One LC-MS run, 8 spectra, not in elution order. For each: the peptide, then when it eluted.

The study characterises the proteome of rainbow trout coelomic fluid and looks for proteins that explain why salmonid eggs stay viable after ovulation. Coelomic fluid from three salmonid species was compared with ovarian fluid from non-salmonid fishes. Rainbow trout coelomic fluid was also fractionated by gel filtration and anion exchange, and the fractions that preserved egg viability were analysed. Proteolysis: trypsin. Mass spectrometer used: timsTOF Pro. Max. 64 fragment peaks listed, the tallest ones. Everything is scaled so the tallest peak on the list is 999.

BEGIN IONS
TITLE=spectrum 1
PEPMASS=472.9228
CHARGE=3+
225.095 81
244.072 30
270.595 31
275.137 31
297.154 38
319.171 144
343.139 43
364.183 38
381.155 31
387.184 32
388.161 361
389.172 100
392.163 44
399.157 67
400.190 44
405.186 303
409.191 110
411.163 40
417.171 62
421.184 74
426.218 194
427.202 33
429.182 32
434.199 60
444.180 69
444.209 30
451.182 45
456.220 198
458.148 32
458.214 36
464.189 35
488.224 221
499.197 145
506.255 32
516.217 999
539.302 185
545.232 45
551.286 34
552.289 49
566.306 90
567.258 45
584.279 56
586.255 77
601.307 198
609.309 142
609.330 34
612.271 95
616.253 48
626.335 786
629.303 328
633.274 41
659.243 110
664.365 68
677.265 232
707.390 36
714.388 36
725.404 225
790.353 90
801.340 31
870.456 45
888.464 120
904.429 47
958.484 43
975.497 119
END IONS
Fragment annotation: 626.335: y5+, 725.404: y6+, 426.218: y3+, 539.302: y4+, 609.309: y5-NH3+, 888.464: y7+, 975.497: y8+, 409.191: y3-NH3+, 451.182: internal AESY, 870.456: y7-H2O+, 707.390: y6-H2O+
Top candidate: LKAESYVSINHR
Chance of being right: 99%
Lower-ranked matches: none close
Recorded at 20.7 min

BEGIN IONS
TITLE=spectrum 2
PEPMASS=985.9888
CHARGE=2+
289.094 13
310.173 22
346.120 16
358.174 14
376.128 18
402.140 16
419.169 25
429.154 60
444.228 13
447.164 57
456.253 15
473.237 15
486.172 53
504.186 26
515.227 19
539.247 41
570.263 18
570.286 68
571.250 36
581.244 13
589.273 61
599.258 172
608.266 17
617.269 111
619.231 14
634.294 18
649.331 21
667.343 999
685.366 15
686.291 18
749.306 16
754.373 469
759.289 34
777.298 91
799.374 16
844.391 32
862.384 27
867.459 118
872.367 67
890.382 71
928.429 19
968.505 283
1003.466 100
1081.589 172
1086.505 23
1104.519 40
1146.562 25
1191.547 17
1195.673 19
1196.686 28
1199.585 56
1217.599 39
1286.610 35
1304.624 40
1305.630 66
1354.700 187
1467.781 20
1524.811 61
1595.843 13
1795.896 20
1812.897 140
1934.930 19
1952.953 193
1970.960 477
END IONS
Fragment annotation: 667.343: y5+, 1970.960: p+, 754.373: y6+, 968.505: y8+, 1354.700: y11+, 1081.589: y9+, 599.258: b7-H2O+, 1812.897: y16+, 867.459: y7+, 617.269: b7+, 1003.466: b10+, 777.298: b8+, 890.382: b9+, 570.286: y4+, 872.367: b9-H2O+, 589.273: a7+, 1524.811: y13+, 429.154: b5-H2O+, 447.164: b5+, 1199.585: b12-H2O+, 486.172: b6-H2O+, 1304.624: b13+, 1104.519: b11+, 1217.599: b12+, 1286.610: b13-H2O+, 759.289: b8-H2O+, 862.384: a9+, 504.186: b6+, 419.169: a5+, 1086.505: b11-H2O+, 310.173: y2+, 1467.781: y12+, 376.128: b4+, 749.306: a8+, 473.237: y3+, 358.174: internal PPY, 289.094: internal C[Carbamidomethyl]GA, 1595.843: y14+, 444.228: internal GLC[Carbamidomethyl]L
Top candidate: GTC[Carbamidomethyl]GAGLC[Carbamidomethyl]LLTLSPPYYK
Chance of being right: 99%
Lower-ranked matches: none close
Recorded at 81.7 min

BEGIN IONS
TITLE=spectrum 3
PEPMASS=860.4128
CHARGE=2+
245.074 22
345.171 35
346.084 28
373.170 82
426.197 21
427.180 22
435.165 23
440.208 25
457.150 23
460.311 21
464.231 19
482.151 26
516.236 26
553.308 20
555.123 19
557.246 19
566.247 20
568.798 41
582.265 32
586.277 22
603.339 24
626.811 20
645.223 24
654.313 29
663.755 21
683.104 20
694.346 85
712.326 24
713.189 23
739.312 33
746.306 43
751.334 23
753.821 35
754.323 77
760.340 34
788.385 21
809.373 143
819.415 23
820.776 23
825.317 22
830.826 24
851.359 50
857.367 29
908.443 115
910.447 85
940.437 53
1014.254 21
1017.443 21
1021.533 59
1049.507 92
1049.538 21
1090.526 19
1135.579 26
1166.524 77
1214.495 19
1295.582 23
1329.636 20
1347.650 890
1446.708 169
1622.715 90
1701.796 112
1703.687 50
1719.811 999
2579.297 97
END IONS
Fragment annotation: 1719.811: p+, 1347.650: y11+, 1446.708: y12+, 809.373: y6+, 908.443: y7+, 694.346: y5+, 373.170: b4+, 1021.533: y8+, 1135.579: y9+, 440.208: internal PDNI, 426.197: internal VPDN, 788.385: y13++, 566.247: y4+, 1329.636: y11-H2O+
Top candidate: SGEVPDNIVDKFEDR
Chance of being right: 99%
Lower-ranked matches: none close
Recorded at 55.6 min

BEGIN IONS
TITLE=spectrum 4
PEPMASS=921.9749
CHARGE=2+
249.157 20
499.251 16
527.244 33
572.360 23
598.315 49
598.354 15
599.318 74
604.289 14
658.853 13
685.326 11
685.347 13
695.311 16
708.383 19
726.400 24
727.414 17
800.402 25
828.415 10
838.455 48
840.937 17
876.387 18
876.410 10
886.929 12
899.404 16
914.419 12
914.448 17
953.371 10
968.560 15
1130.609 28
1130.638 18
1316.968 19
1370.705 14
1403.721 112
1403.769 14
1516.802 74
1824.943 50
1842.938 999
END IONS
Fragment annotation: 1842.938: p+, 1403.721: y12+, 1516.802: y13+, 598.315: y6+, 527.244: b4+, 1130.609: y10+, 800.402: b13++, 726.400: y7+, 876.387: b6+, 499.251: a4+, 695.311: b5-H2O+, 658.853: y11++
Top candidate: YYLSWYLQKPGEAPK
Chance of being right: 99%
Lower-ranked matches: none close
Recorded at 63.0 min

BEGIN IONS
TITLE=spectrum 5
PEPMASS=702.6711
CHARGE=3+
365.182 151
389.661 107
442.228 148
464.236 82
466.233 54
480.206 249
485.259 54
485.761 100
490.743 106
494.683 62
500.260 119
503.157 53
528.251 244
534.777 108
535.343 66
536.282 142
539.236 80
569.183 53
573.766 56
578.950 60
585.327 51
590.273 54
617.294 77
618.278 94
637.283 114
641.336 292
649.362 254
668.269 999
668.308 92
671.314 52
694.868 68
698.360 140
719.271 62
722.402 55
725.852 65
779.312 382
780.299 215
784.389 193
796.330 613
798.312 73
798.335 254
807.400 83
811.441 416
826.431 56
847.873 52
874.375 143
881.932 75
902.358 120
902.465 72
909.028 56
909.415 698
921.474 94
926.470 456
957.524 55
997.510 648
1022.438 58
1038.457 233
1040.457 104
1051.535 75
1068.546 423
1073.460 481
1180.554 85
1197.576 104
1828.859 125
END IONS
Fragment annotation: 668.269: y6+, 909.415: y8+, 997.510: b9+, 796.330: y7+, 926.470: b8+, 1068.546: b10+, 811.441: b7+, 779.312: y7-NH3+, 641.336: b5+, 480.206: y4+, 528.251: b4+, 1038.457: y9+, 365.182: y3+, 442.228: internal AELQ, 698.360: b6+, 1828.859: b17+, 500.260: a4+, 534.777: b10++, 389.661: y7-H2O++, 490.743: b9-NH3++, 1197.576: b11+, 1051.535: b10-NH3+
Top candidate: NYLHIGIDAAELQMGDSMK
Chance of being right: 99%
Lower-ranked matches: none close
Recorded at 74.0 min

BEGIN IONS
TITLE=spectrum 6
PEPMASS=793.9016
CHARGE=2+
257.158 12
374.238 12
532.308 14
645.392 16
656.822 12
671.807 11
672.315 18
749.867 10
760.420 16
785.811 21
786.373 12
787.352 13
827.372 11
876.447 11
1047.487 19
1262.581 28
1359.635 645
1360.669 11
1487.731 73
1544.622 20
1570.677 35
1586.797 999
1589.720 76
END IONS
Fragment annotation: 1586.797: p+, 1359.635: y13+, 1487.731: y14+, 1262.581: y12+, 1047.487: y10+, 645.392: y6+, 760.420: y7+, 532.308: y5+, 257.158: y2-H2O+, 374.238: y3+, 656.822: b13++, 671.807: y13-NH3++
Top candidate: VKPSQGDDDITGVQK
Chance of being right: 99%
Lower-ranked matches: none close
Recorded at 16.2 min

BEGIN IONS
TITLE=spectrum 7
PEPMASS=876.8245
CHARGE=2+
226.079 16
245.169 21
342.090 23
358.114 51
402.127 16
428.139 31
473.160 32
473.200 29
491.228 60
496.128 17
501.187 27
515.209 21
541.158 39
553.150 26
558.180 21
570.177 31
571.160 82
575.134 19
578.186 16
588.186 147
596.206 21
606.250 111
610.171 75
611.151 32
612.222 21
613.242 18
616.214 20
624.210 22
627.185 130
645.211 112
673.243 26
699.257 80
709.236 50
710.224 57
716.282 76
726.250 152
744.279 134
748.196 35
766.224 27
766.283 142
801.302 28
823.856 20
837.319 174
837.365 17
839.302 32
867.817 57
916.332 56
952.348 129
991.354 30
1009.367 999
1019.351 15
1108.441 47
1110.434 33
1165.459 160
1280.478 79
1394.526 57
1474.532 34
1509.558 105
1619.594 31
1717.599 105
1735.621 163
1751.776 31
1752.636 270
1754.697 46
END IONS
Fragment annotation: 1009.367: y9+, 1752.636: p+, 837.319: y7+, 1165.459: y11+, 588.186: b5+, 766.283: y6+, 744.279: b7+, 952.348: y8+, 645.211: b6+, 606.250: y5+, 1509.558: y14+, 571.160: b5-NH3+, 1280.478: y12+, 716.282: a7+, 491.228: y4+, 1394.526: y13+, 867.817: p-H2O++, 916.332: b9+, 1108.441: y10+, 473.160: b4+, 570.177: b5-H2O+, 1619.594: y15-H2O+, 991.354: y9-H2O+, 801.302: b8+, 342.090: b3-NH3+, 226.079: b2-H2O+, 402.127: internal DNDG
Top candidate: DQDNDGVGDAC[Carbamidomethyl]DSC[Carbamidomethyl]PK
Chance of being right: 99%
Lower-ranked matches: none close
Recorded at 17.5 min

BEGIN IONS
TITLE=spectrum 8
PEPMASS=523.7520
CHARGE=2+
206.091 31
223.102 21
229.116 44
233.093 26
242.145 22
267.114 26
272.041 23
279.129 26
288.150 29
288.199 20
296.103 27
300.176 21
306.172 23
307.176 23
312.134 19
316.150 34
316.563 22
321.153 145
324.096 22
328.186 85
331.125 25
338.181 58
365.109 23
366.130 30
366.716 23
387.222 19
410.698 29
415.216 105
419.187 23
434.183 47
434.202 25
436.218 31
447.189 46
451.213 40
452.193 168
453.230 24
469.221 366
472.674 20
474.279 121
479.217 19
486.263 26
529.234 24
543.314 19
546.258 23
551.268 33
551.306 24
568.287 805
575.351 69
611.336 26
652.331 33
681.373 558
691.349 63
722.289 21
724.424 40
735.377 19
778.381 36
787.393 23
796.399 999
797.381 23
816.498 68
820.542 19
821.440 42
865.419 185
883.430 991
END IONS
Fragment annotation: 796.399: y6+, 883.430: y7+, 568.287: y4+, 681.373: y5+, 469.221: y3+, 865.419: y7-H2O+, 452.193: y3-NH3+, 321.153: y2-NH3+, 415.216: internal SDIV, 328.186: internal DIV, 338.181: y2+, 229.116: internal DI, 451.213: y3-H2O+, 316.150: internal SDI, 551.268: y4-NH3+, 366.130: b3+, 233.093: b2-H2O+, 479.217: b4+
Top candidate: YSDIVMYR
Chance of being right: 99%
Lower-ranked matches: none close
Recorded at 38.8 min